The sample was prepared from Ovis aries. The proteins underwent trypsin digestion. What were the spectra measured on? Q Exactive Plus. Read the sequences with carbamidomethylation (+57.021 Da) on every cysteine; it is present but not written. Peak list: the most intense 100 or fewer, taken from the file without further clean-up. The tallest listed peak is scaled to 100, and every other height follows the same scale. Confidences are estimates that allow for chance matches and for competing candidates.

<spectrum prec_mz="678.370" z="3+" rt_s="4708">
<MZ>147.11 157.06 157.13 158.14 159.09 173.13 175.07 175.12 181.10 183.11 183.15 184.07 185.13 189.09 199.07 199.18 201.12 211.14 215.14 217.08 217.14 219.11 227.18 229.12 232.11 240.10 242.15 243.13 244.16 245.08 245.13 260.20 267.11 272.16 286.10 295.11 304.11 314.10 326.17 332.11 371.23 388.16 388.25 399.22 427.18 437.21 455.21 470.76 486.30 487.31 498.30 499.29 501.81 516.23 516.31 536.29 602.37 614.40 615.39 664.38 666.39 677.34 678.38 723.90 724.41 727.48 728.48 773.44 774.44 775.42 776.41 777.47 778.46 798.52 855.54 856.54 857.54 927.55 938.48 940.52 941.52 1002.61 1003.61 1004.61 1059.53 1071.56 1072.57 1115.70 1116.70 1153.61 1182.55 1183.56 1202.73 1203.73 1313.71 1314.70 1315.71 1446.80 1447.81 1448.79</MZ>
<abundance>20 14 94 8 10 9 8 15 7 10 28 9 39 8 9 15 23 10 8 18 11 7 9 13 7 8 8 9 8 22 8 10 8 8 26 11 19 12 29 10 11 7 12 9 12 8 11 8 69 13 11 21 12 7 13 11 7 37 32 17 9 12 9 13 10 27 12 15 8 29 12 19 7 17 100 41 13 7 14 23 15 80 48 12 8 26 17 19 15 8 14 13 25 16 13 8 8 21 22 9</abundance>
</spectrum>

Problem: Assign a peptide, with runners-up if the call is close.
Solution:
#1 ALSSEVDESLFGAIKPLTR [99%]

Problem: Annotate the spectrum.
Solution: 157.13: a2, 158.14: a2 M+1, 175.12: y1, 185.13: b2, 242.15: internal GAI, 244.16: a3, 272.16: b3, 286.10: internal SSE-H2O, 304.11: internal SSE, 314.10: internal DES-H2O, 332.11: internal DES, 486.30: y4, 487.31: y4 M+1, 501.81: y9++, 614.40: y5, 666.39: y12++, 723.90: y13++, 724.41: y13++ M+1, 727.48: y6, 728.48: y6 M+1, 773.44: y14++, 798.52: y7, 855.54: y8, 856.54: y8 M+1, 857.54: y8 M+2, 1002.61: y9, 1003.61: y9 M+1, 1004.61: y9 M+2, 1115.70: y10, 1116.70: y10 M+1, 1202.73: y11, 1203.73: y11 M+1, 1446.80: y13, 1447.81: y13 M+1
Probably co-isolated: KHGLEVIYMIEPIDEYCVQQLK (4+, m/z 677.10): 147.11: y1, 260.20: y2, 388.25: y3, 516.31: y4, 615.39: y5, 664.38: b6, 775.42: y6, 938.48: y7, 940.52: b8, 1182.55: y9